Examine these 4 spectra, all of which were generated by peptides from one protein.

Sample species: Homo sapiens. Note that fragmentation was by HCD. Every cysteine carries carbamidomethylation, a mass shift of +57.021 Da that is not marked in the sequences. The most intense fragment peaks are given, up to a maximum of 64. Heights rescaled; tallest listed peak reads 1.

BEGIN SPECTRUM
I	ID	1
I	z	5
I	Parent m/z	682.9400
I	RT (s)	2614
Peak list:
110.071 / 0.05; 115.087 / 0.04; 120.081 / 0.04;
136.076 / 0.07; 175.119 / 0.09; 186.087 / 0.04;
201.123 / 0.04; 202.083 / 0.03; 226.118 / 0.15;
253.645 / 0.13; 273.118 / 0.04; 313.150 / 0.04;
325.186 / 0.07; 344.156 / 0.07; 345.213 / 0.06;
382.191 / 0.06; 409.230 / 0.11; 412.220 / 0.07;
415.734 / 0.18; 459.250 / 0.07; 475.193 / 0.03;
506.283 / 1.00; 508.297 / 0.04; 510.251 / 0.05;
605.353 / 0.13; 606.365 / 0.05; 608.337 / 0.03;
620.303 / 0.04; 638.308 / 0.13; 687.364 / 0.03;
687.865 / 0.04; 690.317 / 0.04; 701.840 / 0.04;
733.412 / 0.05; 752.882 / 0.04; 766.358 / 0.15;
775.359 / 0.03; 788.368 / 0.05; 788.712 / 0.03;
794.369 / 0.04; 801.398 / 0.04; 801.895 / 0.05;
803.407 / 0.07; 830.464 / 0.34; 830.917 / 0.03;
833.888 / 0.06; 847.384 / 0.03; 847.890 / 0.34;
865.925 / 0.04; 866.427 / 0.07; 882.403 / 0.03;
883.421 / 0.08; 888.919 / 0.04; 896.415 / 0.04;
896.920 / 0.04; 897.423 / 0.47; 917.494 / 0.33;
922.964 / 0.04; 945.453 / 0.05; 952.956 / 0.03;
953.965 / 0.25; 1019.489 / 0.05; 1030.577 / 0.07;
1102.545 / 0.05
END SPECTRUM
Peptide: MIHQQPNPGVHYEYVIMGTNAISPQVPPHR
Posterior probability: 0.99
Explained peaks: 506.28 -> y4, 897.42 -> b15++, 847.89 -> b14++, 830.46 -> y7, 917.49 -> y8, 953.97 -> b16++, 415.73 -> y7++, 226.12 -> int QP, 766.36 -> b13++, 605.35 -> y5, 638.31 -> b5, 253.65 -> y4++, 409.23 -> y3, 175.12 -> y1, 459.25 -> y8++, 136.08 -> imm(Y), 1030.58 -> y9, 803.41 -> y21+++, 325.19 -> int PQV, 344.16 -> int GTNA, 412.22 -> int SPQV, 382.19 -> b3, 110.07 -> imm(H), 945.45 -> b16-NH3++, 510.25 -> b4, 733.41 -> y6, 1019.49 -> b17++, 1102.55 -> b10, 752.88 -> y14++, 794.37 -> b21+++, 313.15 -> int SPQ, 620.30 -> b11++, 273.12 -> int GTN, 888.92 -> b15-NH3++, 201.12 -> int IS, 687.87 -> y13++ M+1, 701.84 -> b12++, 186.09 -> int NA, 687.36 -> y13++, 608.34 -> y11++

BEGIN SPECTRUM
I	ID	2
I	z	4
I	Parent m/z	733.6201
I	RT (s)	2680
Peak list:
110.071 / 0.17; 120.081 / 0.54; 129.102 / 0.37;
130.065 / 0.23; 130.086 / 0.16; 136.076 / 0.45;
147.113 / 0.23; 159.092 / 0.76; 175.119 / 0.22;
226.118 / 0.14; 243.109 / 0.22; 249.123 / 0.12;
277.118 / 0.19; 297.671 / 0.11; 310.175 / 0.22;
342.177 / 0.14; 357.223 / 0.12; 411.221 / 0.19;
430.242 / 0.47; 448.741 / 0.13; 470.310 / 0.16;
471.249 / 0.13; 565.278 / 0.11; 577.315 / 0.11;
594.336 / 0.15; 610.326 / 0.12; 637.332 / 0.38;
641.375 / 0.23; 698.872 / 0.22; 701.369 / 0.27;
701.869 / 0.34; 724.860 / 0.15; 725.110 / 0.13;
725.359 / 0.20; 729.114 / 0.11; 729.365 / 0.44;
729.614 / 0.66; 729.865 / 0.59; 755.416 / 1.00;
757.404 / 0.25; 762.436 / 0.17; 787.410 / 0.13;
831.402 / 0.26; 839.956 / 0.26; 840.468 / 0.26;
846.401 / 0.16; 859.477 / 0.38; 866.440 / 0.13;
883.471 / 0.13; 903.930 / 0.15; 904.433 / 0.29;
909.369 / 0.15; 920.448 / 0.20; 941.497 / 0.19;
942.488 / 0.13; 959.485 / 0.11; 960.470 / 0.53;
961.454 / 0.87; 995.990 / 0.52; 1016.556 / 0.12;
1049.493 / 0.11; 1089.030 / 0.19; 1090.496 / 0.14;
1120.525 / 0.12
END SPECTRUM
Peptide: RSIINGNWAIDRPGKYEGGGTMFTYK
Posterior probability: 0.99
Explained peaks: 755.42 -> b7, 961.45 -> y9, 159.09 -> imm(W), 729.61 -> prec-NH3++++ M+1, 729.87 -> prec-NH3++++ M+2, 120.08 -> imm(F), 960.47 -> y17++, 995.99 -> y18++, 136.08 -> imm(Y), 729.37 -> prec-NH3++++, 129.10 -> y1-H2O, 904.43 -> y8, 839.96 -> b15++, 147.11 -> y1, 641.38 -> b6, 310.18 -> y2, 698.87 -> b12++, 1089.03 -> y19++, 941.50 -> b8, 411.22 -> y3, 130.09 -> y1-NH3, 846.40 -> y15++, 470.31 -> b4, 903.93 -> y16++, 1090.50 -> y10, 471.25 -> b8++, 357.22 -> b3, 249.12 -> int FT, 729.11 -> prec-H2O++++

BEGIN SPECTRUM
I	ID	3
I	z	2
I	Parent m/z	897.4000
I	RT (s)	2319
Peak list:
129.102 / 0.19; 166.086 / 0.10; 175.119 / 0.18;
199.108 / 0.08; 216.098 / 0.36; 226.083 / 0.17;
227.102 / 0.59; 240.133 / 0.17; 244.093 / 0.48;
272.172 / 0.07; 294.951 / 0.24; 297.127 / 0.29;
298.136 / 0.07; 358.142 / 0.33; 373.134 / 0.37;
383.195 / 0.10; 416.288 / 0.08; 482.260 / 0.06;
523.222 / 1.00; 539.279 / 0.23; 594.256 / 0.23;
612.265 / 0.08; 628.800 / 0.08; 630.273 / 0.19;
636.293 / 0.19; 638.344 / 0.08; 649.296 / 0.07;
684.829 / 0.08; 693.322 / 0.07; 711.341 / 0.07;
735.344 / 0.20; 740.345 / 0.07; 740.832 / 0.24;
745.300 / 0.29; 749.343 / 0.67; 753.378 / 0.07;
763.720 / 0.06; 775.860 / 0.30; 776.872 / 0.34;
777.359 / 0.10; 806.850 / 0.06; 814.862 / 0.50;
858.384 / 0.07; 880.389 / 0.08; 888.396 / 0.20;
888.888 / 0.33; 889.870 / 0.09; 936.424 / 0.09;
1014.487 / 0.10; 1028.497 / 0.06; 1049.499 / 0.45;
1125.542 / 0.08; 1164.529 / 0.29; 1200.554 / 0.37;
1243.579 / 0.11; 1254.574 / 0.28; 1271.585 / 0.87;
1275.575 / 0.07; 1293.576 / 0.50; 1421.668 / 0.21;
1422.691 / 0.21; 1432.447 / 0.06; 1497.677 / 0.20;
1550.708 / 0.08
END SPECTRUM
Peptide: NEEKEDLRGEAPEMF
Posterior probability: 0.99
Explained peaks: 523.22 -> y4, 1271.59 -> b11, 749.34 -> b13++, 227.10 -> int PE, 1293.58 -> y11, 814.86 -> b14++, 244.09 -> b2, 1049.50 -> y9, 1200.55 -> b10, 373.13 -> b3, 216.10 -> a2, 888.89 -> prec-NH3++, 358.14 -> int PEM, 775.86 -> y13++, 297.13 -> y2, 1164.53 -> y10, 745.30 -> b6, 1254.57 -> b11-NH3, 740.83 -> b13-NH3++, 594.26 -> y5, 1421.67 -> y12, 1497.68 -> b13, 888.40 -> prec-H2O++, 630.27 -> b5, 636.29 -> b11++, 226.08 -> b2-H2O, 1014.49 -> b8, 166.09 -> y1, 936.42 -> y8, 612.27 -> b5-H2O, 1550.71 -> y13, 684.83 -> b12++, 199.11 -> int PE-CO, 858.38 -> b7, 1275.58 -> y11-H2O, 740.35 -> b13-H2O++, 711.34 -> y12++

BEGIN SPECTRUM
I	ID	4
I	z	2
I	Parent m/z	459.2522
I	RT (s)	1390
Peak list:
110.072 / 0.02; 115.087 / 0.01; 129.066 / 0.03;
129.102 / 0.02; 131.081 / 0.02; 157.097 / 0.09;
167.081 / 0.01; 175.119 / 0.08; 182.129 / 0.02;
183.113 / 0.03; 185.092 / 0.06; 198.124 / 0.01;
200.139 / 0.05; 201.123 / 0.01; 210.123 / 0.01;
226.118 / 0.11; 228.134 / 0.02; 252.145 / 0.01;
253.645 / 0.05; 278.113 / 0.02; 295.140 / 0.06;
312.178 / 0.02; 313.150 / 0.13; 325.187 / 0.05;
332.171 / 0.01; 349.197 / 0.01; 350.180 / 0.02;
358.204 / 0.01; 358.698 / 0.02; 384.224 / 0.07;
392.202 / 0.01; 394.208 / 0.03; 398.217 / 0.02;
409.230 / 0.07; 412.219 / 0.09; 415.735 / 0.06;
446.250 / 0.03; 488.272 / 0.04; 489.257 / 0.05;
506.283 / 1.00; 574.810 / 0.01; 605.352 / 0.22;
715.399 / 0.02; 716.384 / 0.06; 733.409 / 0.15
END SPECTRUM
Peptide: SPQVPPHR
Posterior probability: 0.99
Explained peaks: 506.28 -> y4, 605.35 -> y5, 733.41 -> y6, 313.15 -> b3, 226.12 -> int PQ, 157.10 -> a2, 412.22 -> b4, 175.12 -> y1, 384.22 -> a4, 409.23 -> y3, 185.09 -> b2, 415.74 -> y7++, 295.14 -> b3-H2O, 716.38 -> y6-NH3, 253.65 -> y4++, 489.26 -> y4-NH3, 325.19 -> int PQV, 200.14 -> int QV-CO, 488.27 -> y4-H2O, 394.21 -> b4-H2O, 228.13 -> int QV, 358.70 -> y6-NH3++, 312.18 -> y2, 110.07 -> imm(H), 198.12 -> int PQ-CO, 167.08 -> b2-H2O, 392.20 -> y3-NH3, 332.17 -> int PPH

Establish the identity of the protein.
Thrombospondin type-1 domain-containing protein 4 (THSD4, Q6ZMP0).

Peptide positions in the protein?
RSIINGNWAIDRPGKYEGGGTMFTYK (460-485), MIHQQPNPGVHYEYVIMGTNAISPQVPPHR (512-541), SPQVPPHR (534-541), NEEKEDLRGEAPEMF (567-581).

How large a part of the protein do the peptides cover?
They cover 7% of the protein, 71 of its 1018 residues.